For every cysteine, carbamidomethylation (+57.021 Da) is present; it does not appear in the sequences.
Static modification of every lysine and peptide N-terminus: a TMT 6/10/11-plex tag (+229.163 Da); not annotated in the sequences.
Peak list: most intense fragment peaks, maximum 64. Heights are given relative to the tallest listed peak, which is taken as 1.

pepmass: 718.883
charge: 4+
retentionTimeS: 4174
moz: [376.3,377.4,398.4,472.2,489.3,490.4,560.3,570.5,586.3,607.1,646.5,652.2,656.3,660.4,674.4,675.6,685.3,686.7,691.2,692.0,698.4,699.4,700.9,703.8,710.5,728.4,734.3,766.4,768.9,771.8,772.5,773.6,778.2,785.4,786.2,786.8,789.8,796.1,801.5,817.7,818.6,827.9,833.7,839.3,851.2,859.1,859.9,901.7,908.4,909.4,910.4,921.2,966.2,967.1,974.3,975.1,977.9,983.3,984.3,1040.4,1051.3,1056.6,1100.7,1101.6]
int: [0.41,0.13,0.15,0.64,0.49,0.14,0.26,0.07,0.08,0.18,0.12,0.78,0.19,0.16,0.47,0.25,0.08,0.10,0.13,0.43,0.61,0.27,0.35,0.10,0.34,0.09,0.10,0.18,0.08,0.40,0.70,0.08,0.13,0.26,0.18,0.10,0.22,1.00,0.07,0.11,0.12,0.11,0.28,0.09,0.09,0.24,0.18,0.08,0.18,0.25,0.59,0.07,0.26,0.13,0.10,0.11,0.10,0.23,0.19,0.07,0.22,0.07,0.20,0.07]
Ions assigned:
- b2, 472.2
- b4, 698.4
- y2, 489.3
- y4, 674.4
- y1, 376.3
- b4 M+1, 699.4
- y3, 560.3
- y11++, 785.4
- y4 M+1, 675.6
- y13++, 909.4
- y12++, 859.1
- y14++, 983.3
- b6 or b13++, 908.4
- y2 M+1, 490.4
- b11++, 778.2
- y1 M+1, 377.4
- y10++, 728.4
- y8++, 586.3
Sequence: ELPEPLFTFNHFNDFVNAIK with a sodium ion in place of a proton (+21.982 Da) (unlocalised) (confidence 0.90)
From protein: Rho GTPase-activating protein 12 (ARHGAP12, Q8IWW6) | Residues: 736-755 | Protein's organism: Homo sapiens | Neutral mass: 2871.503 Da

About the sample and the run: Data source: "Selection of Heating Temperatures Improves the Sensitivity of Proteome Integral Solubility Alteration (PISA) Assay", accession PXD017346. The sample was prepared from Homo sapiens. Digestion enzyme: trypsin. The measurements used Orbitrap Fusion as the mass spectrometer and CID for fragmentation. Fragment tolerance: 0.5 m/z.